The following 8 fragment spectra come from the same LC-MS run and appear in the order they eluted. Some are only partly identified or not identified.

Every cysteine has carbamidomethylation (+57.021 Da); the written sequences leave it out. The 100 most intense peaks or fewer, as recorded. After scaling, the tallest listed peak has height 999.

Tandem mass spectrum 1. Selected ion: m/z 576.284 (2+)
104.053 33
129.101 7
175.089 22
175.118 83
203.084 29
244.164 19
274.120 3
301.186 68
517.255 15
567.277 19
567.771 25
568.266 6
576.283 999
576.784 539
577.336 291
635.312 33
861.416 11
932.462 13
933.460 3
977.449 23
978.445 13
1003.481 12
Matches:
#1 MAASRPYAER: 85%
#2 something else: 15%
Mods: none | Calculated mass: 1150.5553 Da
Annotation: [(104.053, "imm(M)"), (175.089, "a2"), (175.118, "y1"), (203.084, "b2"), (274.120, "b3"), (517.255, "b5"), (567.277, "parent-H2O++"), (567.771, "parent-NH3++"), (576.283, "parent++"), (576.784, "parent++ isotope"), (635.312, "y5"), (861.416, "y7-NH3"), (932.462, "y8-NH3"), (933.460, "y8-NH3 isotope"), (977.449, "b9"), (978.445, "b9 isotope")]

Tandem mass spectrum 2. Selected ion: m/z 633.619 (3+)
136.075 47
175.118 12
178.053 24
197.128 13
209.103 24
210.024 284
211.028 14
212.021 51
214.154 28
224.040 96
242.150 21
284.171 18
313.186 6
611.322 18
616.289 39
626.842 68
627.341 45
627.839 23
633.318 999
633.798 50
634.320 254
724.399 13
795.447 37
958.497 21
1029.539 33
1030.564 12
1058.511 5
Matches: not identified

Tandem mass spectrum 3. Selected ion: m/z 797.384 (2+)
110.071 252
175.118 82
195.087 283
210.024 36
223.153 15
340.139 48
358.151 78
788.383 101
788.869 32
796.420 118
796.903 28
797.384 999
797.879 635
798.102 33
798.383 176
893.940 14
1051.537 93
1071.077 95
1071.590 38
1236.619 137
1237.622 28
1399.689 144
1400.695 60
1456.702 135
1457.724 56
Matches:
#1 HGYGQSAEAIEYIR: 90%
Mods: none | Calculated mass: 1592.7583 Da
Annotation: [(110.071, "imm(H)"), (175.118, "y1"), (195.087, "b2"), (340.139, "b3-H2O"), (358.151, "b3"), (788.383, "parent-H2O++"), (788.869, "parent-NH3++"), (797.384, "parent++"), (797.879, "parent++ isotope"), (798.383, "parent++ 2nd isotope"), (1051.537, "y9"), (1236.619, "y11"), (1237.622, "y11 isotope"), (1399.689, "y12"), (1400.695, "y12 isotope"), (1456.702, "y13")]

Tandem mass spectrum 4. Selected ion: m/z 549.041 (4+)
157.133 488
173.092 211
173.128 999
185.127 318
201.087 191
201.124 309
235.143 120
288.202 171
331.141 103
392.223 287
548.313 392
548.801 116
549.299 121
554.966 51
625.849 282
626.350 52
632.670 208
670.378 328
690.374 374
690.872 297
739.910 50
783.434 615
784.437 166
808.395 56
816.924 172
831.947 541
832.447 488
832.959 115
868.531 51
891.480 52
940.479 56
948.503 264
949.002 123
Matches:
#1 SIIGCPSVEGVADRINHQIK: 90%
Mods: only the fixed ones | Calculated mass: 2192.1372 Da
Annotation: [(173.128, "a2"), (201.124, "b2"), (554.966, "y15+++"), (625.849, "y11++"), (626.350, "y11++ isotope"), (690.374, "y12++"), (690.872, "y12++ isotope"), (739.910, "y13++"), (783.434, "y14++"), (831.947, "y15++"), (832.447, "y15++ isotope"), (940.479, "y17++")]

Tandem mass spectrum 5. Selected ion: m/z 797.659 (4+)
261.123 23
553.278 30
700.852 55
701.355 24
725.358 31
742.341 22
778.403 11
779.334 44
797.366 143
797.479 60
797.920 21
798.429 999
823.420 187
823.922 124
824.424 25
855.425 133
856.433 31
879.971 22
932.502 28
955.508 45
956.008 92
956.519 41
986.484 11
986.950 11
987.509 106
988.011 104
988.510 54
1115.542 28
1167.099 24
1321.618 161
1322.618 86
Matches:
#1 LPLEMDGVPYVSQLPVKPGEYFDYKFR: 90%
Mods: none | Calculated mass: 3186.6100 Da
Annotation: [(261.123, "internal-PY"), (725.358, "y11++"), (778.403, "y19+++"), (823.420, "y13++"), (823.922, "y13++ isotope"), (824.424, "y13++ 2nd isotope"), (855.425, "b8"), (856.433, "b8 isotope"), (879.971, "y14++"), (987.509, "y16++"), (988.011, "y16++ isotope"), (988.510, "y16++ 2nd isotope"), (1115.542, "b10"), (1167.099, "y19++"), (1321.618, "y10"), (1322.618, "y10 isotope")]

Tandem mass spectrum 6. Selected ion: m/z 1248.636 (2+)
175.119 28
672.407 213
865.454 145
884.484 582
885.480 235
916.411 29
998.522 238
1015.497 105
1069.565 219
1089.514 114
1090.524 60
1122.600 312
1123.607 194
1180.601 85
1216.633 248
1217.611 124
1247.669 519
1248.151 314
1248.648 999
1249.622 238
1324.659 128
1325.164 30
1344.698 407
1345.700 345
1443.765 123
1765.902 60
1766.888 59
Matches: not identified

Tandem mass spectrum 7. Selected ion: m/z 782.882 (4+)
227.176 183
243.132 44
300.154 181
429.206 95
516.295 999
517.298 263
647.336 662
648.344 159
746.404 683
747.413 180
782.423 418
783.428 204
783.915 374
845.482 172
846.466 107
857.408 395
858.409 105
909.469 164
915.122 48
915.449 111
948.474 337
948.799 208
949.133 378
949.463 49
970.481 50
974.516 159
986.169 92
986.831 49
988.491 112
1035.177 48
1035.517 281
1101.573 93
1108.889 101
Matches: no peptide assigned

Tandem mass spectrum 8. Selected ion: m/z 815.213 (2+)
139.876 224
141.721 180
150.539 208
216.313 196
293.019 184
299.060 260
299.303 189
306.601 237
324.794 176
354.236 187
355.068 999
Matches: unassigned

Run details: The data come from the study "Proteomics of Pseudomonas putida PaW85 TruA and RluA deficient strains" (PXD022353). organism=Pseudomonas putida KT2440. Peptides were produced with trypsin as the protease. Instrument used: LTQ Orbitrap XL.